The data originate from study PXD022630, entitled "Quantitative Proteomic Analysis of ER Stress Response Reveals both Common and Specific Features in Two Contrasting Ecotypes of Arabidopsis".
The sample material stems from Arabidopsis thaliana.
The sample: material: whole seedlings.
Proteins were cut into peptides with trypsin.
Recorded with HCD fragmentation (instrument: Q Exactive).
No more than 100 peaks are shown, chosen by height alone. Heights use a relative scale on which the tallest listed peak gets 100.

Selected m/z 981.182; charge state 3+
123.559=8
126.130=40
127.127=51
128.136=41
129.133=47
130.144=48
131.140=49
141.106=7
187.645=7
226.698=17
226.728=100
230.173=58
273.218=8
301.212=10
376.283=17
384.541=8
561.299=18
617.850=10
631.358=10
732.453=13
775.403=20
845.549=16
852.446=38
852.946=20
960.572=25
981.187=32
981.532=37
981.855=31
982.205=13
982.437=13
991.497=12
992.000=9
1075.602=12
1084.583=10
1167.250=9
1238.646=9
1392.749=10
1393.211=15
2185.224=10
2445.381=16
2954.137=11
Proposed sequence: (+229.16)-AMEVDEK(+229.16)PTEDYN(+0.98)DIGGLEK(+229.16) (confidence 99%)
Formula: C119[13C]12H208N25[15N]3O45S; Monoisotopic mass: 2940.4883 Da; Explained intensity: 72%; Bond coverage: 10 of 19; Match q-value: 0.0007; Observed mass: 2940.524 Da
Annotation: 230.173 tag ion, 127.127 reporter ion, 131.140 reporter ion, 130.144 reporter ion, 129.133 reporter ion, 128.136 reporter ion, 126.130 reporter ion, 852.446 b11++, 981.532 precursor+++ isotope, 981.187 precursor+++, 981.855 precursor+++ 2nd isotope, 960.572 y7, 775.403 b5, 852.946 b11++ isotope, 561.299 b3, 376.283 y1, 845.549 y6, 982.205 precursor+++ 3rd isotope, 732.453 y5, 991.497 b13++, 1075.602 y8, 631.358 b7++, 301.212 b1, 992.000 b13++ isotope, 273.218 a1